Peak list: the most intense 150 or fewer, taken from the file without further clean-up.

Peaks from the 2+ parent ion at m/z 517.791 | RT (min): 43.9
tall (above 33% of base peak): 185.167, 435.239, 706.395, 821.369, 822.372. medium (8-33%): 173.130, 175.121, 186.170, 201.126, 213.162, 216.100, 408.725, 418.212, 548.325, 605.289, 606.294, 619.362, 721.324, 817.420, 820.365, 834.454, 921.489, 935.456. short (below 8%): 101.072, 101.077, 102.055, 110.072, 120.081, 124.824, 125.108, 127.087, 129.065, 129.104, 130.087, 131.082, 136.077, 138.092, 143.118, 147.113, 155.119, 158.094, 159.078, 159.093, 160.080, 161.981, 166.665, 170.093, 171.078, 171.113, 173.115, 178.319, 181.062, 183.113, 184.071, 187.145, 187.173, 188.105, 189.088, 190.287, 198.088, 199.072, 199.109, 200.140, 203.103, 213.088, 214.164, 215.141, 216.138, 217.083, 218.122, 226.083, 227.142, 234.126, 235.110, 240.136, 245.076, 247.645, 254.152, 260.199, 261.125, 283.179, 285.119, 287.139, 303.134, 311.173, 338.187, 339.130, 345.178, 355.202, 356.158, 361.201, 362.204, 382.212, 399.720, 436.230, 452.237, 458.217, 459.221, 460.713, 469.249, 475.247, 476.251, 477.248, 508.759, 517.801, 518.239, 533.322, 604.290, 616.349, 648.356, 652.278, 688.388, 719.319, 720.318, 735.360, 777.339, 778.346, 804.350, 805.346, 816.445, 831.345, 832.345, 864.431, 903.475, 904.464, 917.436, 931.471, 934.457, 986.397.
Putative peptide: LSQSALPYR
Reliability: near certain, 99%
Chemical formula: C46H75N13O14
Monoisotopic mass: 1033.5556 Da
Protein: Small ribosomal subunit protein uS15 (RPS13, P62277)
Observed mass: 1033.567 Da
Order not shown by the fragments: none
Labelled peaks: 175.12 -> y1, 338.19 -> y2, 435.24 -> y3, 548.33 -> y4, 619.36 -> y5, 706.40 -> y6, 834.45 -> y7, 921.49 -> y8, 201.13 -> b2, 158.09 -> y1-NH3, 418.21 -> y3-NH3, 688.39 -> y6-H2O, 816.45 -> y7-H2O, 817.42 -> y7-NH3, 408.73 -> y7-H2O++, 903.48 -> y8-H2O, 904.46 -> y8-NH3, 183.11 -> b2-H2O, 311.17 -> b3-H2O, 469.25 -> b5-H2O, 173.13 -> a2, 131.08 -> int. SA-CO, 159.08 -> int. SA, 188.11 -> int. SQ-CO, 198.09 -> int. SQ-H2O, 216.10 -> int. SQ, 261.13 -> int. PY, 287.14 -> int. QSA, 303.13 -> int. SQS, 101.07 -> immonium Q, 136.08 -> immonium Y

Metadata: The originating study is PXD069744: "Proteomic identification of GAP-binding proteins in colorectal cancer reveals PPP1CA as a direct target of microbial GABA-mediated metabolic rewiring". Species: Homo sapiens. Sample conditions: strain: RKO; material: cell lysate; health: colorectal cancer; treatment: vehicle (DMSO). Proteins were proteolysed with trypsin. Fragmentation by HCD; spectra measured on Orbitrap Fusion Lumos.